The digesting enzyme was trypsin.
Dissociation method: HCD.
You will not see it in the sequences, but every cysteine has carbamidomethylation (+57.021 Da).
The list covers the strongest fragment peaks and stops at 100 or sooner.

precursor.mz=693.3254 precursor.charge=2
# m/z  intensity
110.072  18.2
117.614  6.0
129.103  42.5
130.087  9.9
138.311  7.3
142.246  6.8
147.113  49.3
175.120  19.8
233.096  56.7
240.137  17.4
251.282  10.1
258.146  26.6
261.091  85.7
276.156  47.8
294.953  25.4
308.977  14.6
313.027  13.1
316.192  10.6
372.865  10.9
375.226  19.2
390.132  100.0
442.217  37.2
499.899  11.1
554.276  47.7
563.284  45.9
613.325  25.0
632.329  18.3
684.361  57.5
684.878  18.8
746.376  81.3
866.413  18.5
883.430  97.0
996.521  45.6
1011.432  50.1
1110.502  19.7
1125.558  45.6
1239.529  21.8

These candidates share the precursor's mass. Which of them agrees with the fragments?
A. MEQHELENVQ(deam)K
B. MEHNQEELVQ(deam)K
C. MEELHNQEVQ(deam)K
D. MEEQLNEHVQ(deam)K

C fits best.

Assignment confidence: almost certain, 99%
Explained peaks: 110.072 immonium H; 129.103 y1-H2O; 130.087 y1-NH3; 147.113 y1; 233.096 a2; 258.146 y2-H2O; 261.091 b2; 276.156 y2; 375.226 y3; 390.132 b3; 442.217 y7++; 554.276 y9-H2O++; 563.284 y9++; 632.329 y5; 746.376 y6; 866.413 y7-NH3; 883.430 y7; 996.521 y8; 1011.432 b8; 1110.502 b9; 1125.558 y9; 1239.529 b10